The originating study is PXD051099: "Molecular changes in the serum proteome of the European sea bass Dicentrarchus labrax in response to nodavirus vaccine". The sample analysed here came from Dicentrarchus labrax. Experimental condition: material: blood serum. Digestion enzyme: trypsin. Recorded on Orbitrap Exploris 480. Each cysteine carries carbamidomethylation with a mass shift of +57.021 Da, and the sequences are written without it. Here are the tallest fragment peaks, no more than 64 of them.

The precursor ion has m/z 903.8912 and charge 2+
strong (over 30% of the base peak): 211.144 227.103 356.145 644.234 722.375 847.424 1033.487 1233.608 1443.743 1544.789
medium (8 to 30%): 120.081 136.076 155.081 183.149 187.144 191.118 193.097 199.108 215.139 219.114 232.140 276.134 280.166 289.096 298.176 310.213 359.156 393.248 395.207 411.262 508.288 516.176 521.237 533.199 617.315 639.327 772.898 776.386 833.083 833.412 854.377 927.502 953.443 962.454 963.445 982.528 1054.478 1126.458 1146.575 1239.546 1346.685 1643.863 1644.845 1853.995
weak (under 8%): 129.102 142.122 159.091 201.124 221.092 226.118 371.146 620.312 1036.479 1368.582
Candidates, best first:
  AFGYEIDMMEVGMEGK	90%
Explained intensity: 12% | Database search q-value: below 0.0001 | Observed mass: 1805.768 Da
Assigned peaks: imm. F 120.08, y1-18 129.10, imm. Y 136.08, a2 191.12, b2 219.11, b3 276.13, y5 521.24, y6 620.31, y10 1126.46, y11 1239.55, y12 1368.58